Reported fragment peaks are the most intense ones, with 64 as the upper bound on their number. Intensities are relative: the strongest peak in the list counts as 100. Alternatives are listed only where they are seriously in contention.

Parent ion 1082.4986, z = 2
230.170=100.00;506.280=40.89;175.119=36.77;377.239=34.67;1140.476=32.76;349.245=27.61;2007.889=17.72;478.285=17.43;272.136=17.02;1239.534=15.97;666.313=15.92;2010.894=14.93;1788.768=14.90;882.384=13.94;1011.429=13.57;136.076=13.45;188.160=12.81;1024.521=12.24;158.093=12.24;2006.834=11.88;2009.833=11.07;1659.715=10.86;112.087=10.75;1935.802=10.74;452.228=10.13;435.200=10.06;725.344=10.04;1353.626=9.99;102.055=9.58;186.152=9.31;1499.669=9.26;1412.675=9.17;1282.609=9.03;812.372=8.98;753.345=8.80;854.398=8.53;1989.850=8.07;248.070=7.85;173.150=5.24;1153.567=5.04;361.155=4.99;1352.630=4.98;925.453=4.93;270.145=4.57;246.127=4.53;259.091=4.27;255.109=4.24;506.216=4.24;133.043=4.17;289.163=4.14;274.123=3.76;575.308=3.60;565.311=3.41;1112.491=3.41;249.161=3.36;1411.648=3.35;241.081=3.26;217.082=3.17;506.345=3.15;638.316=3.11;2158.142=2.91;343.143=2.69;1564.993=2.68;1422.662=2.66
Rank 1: [+229.1629]-FEC[+57.0215]SEEEVLSC[+57.0215]LYNR
Reliability: almost certain, 99%
PTMs: a TMT 6/10/11-plex tag on the N-terminus, carbamidomethylation on C3 and carbamidomethylation on C11
Explained intensity: 74%
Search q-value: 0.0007
Protein: 5'-AMP-activated protein kinase catalytic subunit alpha-1 (PRKAA1, Q13131)
Taxon: Homo sapiens
Neutral mass: 2162.983 Da
Identified fragments: 175.119 [y1+], 289.163 [y2+], 452.228 [y3+], 565.311 [y4+], 725.344 [y5+], 812.372 [y6+], 925.453 [y7+], 1024.521 [y8+], 1153.567 [y9+], 1282.609 [y10+], 1411.648 [y11+], 377.239 [b1+], 506.280 [b2+], 666.313 [b3+], 753.345 [b4+], 882.384 [b5+], 1011.429 [b6+], 1140.476 [b7+], 1239.534 [b8+], 1352.630 [b9+], 1989.850 [b14+], 158.093 [y1-NH3+], 272.136 [y2-NH3+], 435.200 [y3-NH3+], 349.245 [a1+], 478.285 [a2+], 638.316 [a3+], 217.082 [internal SE], 241.081 [internal EE-H2O], 246.127 [internal C[+57.0215]L-CO], 248.070 [internal C[+57.0215]S], 259.091 [internal EE], 274.123 [internal C[+57.0215]L], 343.143 [internal LSC[+57.0215]-H2O], 361.155 [internal LSC[+57.0215]], 102.055 [imm(E)], 112.087 [imm(R-NH3)], 133.043 [imm(C(cam))], 136.076 [imm(Y)], 230.170 [tag ion]

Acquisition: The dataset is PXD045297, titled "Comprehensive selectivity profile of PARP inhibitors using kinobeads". Derived from Homo sapiens. Experimental condition: material: lysate mix of HEK293, K-562, HepG2 cells and placenta; method: kinobeads pull-down, TMT labelled. Proteolysis: trypsin.